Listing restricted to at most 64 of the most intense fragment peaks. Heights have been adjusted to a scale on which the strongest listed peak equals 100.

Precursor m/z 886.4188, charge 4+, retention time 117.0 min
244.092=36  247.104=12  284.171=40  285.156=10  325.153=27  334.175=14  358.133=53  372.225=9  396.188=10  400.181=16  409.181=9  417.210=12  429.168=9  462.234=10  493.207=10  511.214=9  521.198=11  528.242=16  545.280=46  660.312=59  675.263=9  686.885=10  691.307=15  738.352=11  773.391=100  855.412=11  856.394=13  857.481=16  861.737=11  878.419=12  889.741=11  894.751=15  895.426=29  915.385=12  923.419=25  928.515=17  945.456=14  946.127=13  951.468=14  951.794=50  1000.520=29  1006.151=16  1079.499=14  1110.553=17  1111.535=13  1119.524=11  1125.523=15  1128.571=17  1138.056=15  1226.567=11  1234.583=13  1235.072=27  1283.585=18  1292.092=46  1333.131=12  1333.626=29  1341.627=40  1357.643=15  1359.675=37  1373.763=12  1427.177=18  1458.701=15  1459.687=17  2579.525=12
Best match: AVNDQYGIVN[Deamidated]GHVETVHSYTNDQNLIDNFHK
Conf.: 90%
PTMs: deamidation on N10 | Chemical formula: C154H228N44O53 | Theoretical neutral mass: 3541.6498 Da | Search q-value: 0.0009 | Protein: Glyceraldehyde-3-phosphate dehydrogenase-like protein (gap2, Q02PG5) | Position in protein: 283-313 | Taxon: Pseudomonas aeruginosa | Precursor neutral mass: 3541.646 Da
Labelled peaks: int(DQ) = 244.09, y2 = 284.17, b3 = 285.16, y8^3+ = 334.18, int(NDQ) = 358.13, b4 = 400.18, int(VN[Deamidated]GH) = 409.18, int(QYGI) = 462.23, b5-NH3 = 511.21, int(NDQY) = 521.20, b5 = 528.24, y4 = 545.28, y5 = 660.31, b6 = 691.31, y6 = 773.39, y22^3+ = 861.74, y23^3+ = 894.75, y15^2+ = 923.42, y25^3+ = 951.47, y8 = 1000.52, y18-NH3^2+ = 1079.50, y9-H2O = 1110.55, y9-NH3 = 1111.54, y9 = 1128.57, y10-NH3 = 1226.57, y21^2+ = 1234.58, y22-NH3^2+ = 1283.59, y22^2+ = 1292.09, y23-NH3^2+ = 1333.13, y23-NH3^2+ iso1 = 1333.63, y23^2+ = 1341.63, y11 = 1357.64, y12 = 1458.70

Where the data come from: Sample: Pseudomonas aeruginosa PAO1. Recorded for this sample: strain: PAO1; material: cell lysate; medium: iron-starvation medium. Cleavage enzyme: trypsin. These spectra were measured on Q Exactive.